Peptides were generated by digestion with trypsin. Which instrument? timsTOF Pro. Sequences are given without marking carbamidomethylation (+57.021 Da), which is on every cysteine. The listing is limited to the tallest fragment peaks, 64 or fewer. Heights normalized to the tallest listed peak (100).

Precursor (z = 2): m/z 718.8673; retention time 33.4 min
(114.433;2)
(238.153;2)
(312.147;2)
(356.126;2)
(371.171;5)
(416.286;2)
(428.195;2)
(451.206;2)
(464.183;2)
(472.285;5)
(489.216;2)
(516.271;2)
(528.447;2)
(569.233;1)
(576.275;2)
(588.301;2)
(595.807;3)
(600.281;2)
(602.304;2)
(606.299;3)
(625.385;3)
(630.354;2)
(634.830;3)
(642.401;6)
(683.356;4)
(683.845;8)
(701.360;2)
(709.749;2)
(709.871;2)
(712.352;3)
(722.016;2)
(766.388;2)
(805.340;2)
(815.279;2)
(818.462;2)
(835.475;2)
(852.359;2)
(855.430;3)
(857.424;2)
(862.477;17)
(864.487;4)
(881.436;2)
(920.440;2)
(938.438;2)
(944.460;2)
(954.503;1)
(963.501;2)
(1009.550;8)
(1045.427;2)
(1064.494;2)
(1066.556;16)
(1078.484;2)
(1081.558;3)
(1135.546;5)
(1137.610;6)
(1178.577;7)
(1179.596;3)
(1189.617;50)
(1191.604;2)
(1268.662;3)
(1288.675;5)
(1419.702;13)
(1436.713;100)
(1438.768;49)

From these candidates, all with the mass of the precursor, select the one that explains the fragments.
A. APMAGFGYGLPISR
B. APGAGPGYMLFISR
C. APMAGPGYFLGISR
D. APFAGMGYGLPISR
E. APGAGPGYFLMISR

APMAGFGYGLPISR, candidate A.

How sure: 0.99
Fragment annotation: 371.17 = b4, 428.20 = b5, 472.29 = y4, 634.83 = y12++, 642.40 = y6, 683.36 = y13++, 709.87 = parent-H2O++, 852.36 = b9, 862.48 = y8, 1009.55 = y9, 1066.56 = y10, 1137.61 = y11, 1268.66 = y12